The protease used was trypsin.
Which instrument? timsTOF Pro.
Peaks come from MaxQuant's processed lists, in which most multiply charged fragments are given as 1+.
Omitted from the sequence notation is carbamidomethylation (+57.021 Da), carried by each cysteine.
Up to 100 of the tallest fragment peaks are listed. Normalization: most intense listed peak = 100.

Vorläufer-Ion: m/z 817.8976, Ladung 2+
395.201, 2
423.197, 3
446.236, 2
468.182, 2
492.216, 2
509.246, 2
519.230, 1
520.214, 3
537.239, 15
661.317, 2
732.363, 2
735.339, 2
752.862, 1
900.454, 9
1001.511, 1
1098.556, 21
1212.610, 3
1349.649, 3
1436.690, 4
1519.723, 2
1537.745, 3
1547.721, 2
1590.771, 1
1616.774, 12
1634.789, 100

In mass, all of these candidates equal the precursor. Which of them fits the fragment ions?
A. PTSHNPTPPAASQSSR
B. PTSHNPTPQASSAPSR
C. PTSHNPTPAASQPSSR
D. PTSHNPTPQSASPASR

Answer: C, PTSHNPTPAASQPSSR.

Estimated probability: 0.99
Peak assignments: {"prec": 1634.789, "y11": 1098.556, "b5": 537.239, "y9": 900.454, "y14": 1436.690, "y13": 1349.649, "y15": 1537.745, "b4": 423.197, "y12": 1212.610, "b5-NH3": 520.214, "b7": 735.339, "y4": 446.236, "y6": 661.317, "a5": 509.246, "a4": 395.201, "y15-H2O": 1519.723, "y7": 732.363, "y10": 1001.511, "b5-H2O": 519.230}